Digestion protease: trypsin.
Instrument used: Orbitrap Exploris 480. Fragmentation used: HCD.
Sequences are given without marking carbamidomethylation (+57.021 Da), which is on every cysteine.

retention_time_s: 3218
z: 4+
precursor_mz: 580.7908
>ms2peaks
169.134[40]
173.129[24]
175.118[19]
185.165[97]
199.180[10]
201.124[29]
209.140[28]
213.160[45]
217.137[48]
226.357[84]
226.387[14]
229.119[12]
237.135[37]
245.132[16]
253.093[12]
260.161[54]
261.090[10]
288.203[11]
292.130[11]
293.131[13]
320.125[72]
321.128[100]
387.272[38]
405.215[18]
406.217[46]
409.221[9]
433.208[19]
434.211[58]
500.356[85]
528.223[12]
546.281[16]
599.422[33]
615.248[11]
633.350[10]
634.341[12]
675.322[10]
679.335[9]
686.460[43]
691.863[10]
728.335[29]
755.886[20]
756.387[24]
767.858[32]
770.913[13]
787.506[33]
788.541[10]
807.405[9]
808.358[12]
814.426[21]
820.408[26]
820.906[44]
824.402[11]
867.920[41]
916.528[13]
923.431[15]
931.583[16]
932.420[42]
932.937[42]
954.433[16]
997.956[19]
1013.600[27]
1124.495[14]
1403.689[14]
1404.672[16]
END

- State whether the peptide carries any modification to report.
  No, there is none to report.

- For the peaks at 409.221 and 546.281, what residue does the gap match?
  A residue mass of 137.059, that of histidine (H), matches the observed gap of 137.060.

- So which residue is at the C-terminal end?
  Residue: arginine (R).

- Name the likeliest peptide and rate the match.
  VILMESLCQQSDKLEHFSR (0.99)

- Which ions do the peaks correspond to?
  y1 = 175.118, a2 = 185.165, b2 = 213.160, y3 = 409.221, y4 = 546.281, y5 = 675.322, y11-NH3++ = 679.335, y12++ = 767.858, b14-H2O++ = 814.426, y13++ = 824.402, y14++ = 867.920, y15-H2O++ = 923.431, y16++ = 997.956, b12 = 1404.672

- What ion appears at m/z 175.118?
  The signal at m/z 175.118 corresponds to y1, namely the last residue (R), charge 1+.

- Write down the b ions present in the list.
  b2 and b12.

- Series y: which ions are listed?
  y1, y3, y4, y5, y12, y13, y14 and y16.

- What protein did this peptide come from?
  Cytospin-A (SPECC1L, Q69YQ0), residues 443 to 461.